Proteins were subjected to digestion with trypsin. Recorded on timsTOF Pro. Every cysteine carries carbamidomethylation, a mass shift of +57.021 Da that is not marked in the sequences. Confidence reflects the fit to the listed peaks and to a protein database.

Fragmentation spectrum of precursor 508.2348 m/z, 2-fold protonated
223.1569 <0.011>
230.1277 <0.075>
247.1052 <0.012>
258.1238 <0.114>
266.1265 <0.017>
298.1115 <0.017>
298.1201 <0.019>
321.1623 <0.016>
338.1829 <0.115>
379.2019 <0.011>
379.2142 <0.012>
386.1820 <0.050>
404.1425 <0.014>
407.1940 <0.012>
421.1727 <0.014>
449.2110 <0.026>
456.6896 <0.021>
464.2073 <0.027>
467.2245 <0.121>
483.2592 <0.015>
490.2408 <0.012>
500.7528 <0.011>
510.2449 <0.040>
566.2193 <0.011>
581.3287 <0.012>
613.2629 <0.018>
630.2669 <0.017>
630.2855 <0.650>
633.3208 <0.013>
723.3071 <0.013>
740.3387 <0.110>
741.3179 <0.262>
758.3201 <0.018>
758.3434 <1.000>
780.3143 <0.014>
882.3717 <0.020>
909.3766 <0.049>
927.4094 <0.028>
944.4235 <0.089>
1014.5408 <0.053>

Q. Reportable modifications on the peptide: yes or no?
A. No.

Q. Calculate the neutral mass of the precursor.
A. 1014.455 Da = 2 × (m/z − 1.00728).

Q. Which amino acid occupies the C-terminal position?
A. Arginine [R].

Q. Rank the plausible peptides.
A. AWQYEYR
ID confidence: confident

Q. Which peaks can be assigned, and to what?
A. 230.13 is a2, 258.12 is b2, 338.18 is y2, 386.18 is b3, 421.17 is internal QYE, 449.21 is y3-H2O, 464.21 is y6-NH3^2, 467.22 is y3, 613.26 is y4-NH3, 630.29 is y4, 740.34 is y5-H2O, 741.32 is y5-NH3, 758.34 is y5, 927.41 is y6-NH3, 944.42 is y6

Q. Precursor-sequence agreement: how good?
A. The expected m/z is 508.2352, making the error -0.9 ppm.